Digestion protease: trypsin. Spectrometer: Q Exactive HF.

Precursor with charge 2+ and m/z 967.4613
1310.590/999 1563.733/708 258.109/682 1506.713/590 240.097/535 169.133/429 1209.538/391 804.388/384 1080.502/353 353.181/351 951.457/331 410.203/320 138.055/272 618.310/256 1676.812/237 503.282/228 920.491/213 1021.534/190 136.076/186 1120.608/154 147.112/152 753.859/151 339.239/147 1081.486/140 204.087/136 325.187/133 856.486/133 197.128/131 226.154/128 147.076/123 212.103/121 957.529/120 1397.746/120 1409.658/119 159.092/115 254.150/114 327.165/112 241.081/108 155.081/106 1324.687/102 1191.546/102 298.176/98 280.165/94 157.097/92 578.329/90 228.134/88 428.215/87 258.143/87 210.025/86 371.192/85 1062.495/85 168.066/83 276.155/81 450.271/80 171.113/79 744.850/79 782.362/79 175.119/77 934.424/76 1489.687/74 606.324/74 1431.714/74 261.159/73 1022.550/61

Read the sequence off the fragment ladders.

Precursor at m/z 967.4613 and 2+, hence neutral mass 1932.908 Da.

y-ion ladder, read starting at the C-terminus, from H2O plus a proton (19.018):
y1 147.112: +128.094 = K
y2 276.155: +129.043 = E
y4 503.282: +227.127 = a gap consistent with A + R, or L/I + N, or Q + V
y5 618.310: +115.028 = D
y6 804.388: +186.078 = W
y7 951.457: +147.069 = F
y8 1080.502: +129.045 = E
y9 1209.538: +129.036 = possibly E
y10 1310.590: +101.052 = T
y11 1409.658: +99.068 = V
y12 1506.713: +97.055 = P
y13 1563.733: +57.020 = G
y14 1676.812: +113.079 = L/I
Step from the last y ion to MH+: 257.10 = a gap consistent with A + W, or C(+57.02) + P, or E + Q

b ions read from the N-terminal end; the starting point is a proton (1.007):
b2 258.109: +257.102 = a gap consistent with A + W, or C(+57.02) + P, or E + Q
b3 371.192: +113.083 = L/I
b4 428.215: +57.023 = G

Partial sequence: [257.102]LGPVT[129.036]EFWD[227.127]EK. Mass does not tell L from I, so L stands for either.

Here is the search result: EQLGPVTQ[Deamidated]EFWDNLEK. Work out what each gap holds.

EQ accounts for the 257.102 gap (calc. 257.101).
Q[Deamidated] accounts for the 129.036 gap (calc. 129.043).
NL accounts for the 227.127 gap (calc. 227.127).
Whole peptide: calculated 1932.911 Da, measured 1932.908.

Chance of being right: 99%
Interpreted peaks:
y1+ 147.112
GP internal 155.081
immonium W 159.092
PV-CO internal 169.133
LG internal 171.113
PV internal 197.128
NL internal 228.134
b2-H2O+ 240.097
b2-NH3+ 241.081
GPV internal 254.150
b2+ 258.109
y2-H2O+ 258.143
y2+ 276.155
PVT-H2O internal 280.165
PVT internal 298.176
b3-H2O+ 353.181
b3+ 371.192
b4-H2O+ 410.203
b4+ 428.215
y4+ 503.282
b6-H2O+ 606.324
y5+ 618.310
y12-H2O++ 744.850
y12++ 753.859
y6+ 804.388
y7-NH3+ 934.424
y7+ 951.457
y8-H2O+ 1062.495
y8+ 1080.502
y9+ 1209.538
y10+ 1310.590
y11+ 1409.658
y12-NH3+ 1489.687
y12+ 1506.713
y13+ 1563.733
y14+ 1676.812